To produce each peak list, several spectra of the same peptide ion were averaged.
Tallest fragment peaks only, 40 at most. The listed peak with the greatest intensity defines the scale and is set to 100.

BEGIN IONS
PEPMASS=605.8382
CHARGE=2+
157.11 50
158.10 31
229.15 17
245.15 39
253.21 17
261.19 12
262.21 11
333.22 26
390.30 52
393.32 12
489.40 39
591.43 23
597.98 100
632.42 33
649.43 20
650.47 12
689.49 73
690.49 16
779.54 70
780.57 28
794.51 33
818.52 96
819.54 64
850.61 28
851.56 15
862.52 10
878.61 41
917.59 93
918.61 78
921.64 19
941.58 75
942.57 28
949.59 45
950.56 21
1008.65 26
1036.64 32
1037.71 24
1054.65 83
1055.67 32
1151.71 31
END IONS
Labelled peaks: 262.21: y2 +SR, 333.22: y3 +A, 650.47: y6 +AFV, 794.51: y8 +SG, 941.58: y9 +F, 1054.65: y10 +I, 632.42: b6, 779.54: b7 +F, 390.30: b7++, 878.61: b8 +V, 949.59: b9 +A, 1036.64: b10 +S, 157.11: y1-H2O, 253.21: b2-NH3, 850.61: a8, 921.64: a9, 1008.65: a10, 780.57: b7 isotope, 942.57: y9 isotope, 950.56: b9 isotope, 1037.71: b10 isotope, 1055.67: y10 isotope
ID: RIFSGAFVASR - 99%
Mods: none | Intensity explained: 51% | Order not shown by the fragments: S4-G5

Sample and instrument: The material is from Zea mays. Ion dissociation was performed by HCD. The fragment scans are low resolution (about ±0.5 m/z).